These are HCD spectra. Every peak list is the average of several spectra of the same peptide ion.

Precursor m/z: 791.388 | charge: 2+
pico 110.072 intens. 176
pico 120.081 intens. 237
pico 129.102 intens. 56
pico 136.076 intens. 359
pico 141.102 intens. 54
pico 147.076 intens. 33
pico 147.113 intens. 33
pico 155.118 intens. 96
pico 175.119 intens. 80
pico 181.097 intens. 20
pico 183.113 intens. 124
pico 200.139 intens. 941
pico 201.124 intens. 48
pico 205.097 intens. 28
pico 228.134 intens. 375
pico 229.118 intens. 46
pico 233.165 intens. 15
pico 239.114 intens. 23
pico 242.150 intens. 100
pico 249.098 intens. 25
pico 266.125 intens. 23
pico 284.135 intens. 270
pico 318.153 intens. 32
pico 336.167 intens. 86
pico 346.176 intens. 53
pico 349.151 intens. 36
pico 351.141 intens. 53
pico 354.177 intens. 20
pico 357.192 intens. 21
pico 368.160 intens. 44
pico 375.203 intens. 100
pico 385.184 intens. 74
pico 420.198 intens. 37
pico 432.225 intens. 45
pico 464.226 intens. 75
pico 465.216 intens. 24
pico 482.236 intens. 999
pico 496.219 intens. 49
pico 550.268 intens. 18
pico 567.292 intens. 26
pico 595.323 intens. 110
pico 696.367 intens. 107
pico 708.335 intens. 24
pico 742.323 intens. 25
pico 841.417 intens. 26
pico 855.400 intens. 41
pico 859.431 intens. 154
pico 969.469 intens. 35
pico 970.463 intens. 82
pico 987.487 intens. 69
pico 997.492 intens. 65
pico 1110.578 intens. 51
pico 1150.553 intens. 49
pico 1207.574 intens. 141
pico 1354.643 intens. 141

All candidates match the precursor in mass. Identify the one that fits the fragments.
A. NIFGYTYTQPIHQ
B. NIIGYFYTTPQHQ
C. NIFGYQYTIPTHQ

C
Count of matched b and y ions: 10 for A, 4 for B and 13 for C.

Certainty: high, 99%
Peak labels:
110.07,imm H
120.08,imm F
136.08,imm Y
147.08,y1
200.14,a2
205.10,internal-FG
228.13,b2
239.11,internal-TH
266.13,y2-H2O
284.14,y2
318.15,internal-PTH-H2O
336.17,internal-PTH
349.15,internal-GYQ
357.19,b3-H2O
368.16,y3-NH3
375.20,b3
385.18,y3
432.23,b4
464.23,y4-H2O
482.24,y4
496.22,internal-FGYQ
595.32,y5
696.37,y6
841.42,y7-H2O
859.43,y7
1150.55,y9
1207.57,y10
1354.64,y11